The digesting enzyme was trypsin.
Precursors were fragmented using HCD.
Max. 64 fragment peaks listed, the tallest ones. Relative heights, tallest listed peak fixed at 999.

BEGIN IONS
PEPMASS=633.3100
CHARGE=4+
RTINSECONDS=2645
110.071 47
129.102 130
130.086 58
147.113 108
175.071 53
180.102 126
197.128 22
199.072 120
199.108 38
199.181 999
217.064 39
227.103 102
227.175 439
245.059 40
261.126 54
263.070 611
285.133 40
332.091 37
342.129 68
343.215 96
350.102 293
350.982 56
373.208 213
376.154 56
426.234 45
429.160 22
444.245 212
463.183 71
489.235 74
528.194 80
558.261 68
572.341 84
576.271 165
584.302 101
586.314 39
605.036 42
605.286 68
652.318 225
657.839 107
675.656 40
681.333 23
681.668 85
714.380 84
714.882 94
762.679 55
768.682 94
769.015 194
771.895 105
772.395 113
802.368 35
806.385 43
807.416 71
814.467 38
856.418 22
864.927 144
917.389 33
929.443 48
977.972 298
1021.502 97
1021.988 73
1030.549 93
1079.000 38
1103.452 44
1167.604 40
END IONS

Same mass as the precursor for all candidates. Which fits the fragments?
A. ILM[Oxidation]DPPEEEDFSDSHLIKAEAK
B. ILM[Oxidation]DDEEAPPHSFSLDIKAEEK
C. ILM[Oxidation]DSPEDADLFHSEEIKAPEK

ILM[Oxidation]DSPEDADLFHSEEIKAPEK, choice C.

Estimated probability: 90%
Labelled peaks: 110.071 = imm. H, 129.102 = y(1)-H2O, 130.086 = y(1)-NH3, 147.113 = y(1), 199.108 = int(PE-CO), 199.181 = a(2), 227.103 = int(PE), 227.175 = b(2), 261.126 = int(LM[Oxidation]), 263.070 = int(M[Oxidation]D), 285.133 = int(FH), 332.091 = int(M[Oxidation]DS-H2O), 342.129 = int(PED), 343.215 = y(6)^2, 350.102 = int(M[Oxidation]DS), 373.208 = y(3), 376.154 = int(LM[Oxidation]D), 426.234 = y(4)-H2O, 429.160 = int(DSPE), 444.245 = y(4), 463.183 = int(LM[Oxidation]DS), 489.235 = b(4), 528.194 = int(PEDAD), 558.261 = b(5)-H2O, 572.341 = y(5), 576.271 = b(5), 584.302 = y(10)^2, 605.036 = y(21)^4, 605.286 = y(21)^4+i, 652.318 = y(17)^3, 657.839 = y(11)^2, 681.333 = y(18)^3, 714.380 = y(12)^2, 714.882 = y(12)^2+i, 768.682 = y(20)^3, 769.015 = y(20)^3+i, 771.895 = y(13)^2, 772.395 = y(13)^2+i, 802.368 = b(7), 806.385 = y(21)^3, 807.416 = y(14)^2, 814.467 = y(7), 856.418 = y(15)-NH3^2, 864.927 = y(15)^2, 917.389 = b(8), 929.443 = y(16)^2, 977.972 = y(17)^2, 1021.502 = y(18)^2, 1030.549 = y(9), 1079.000 = y(19)^2, 1103.452 = b(10), 1167.604 = y(10)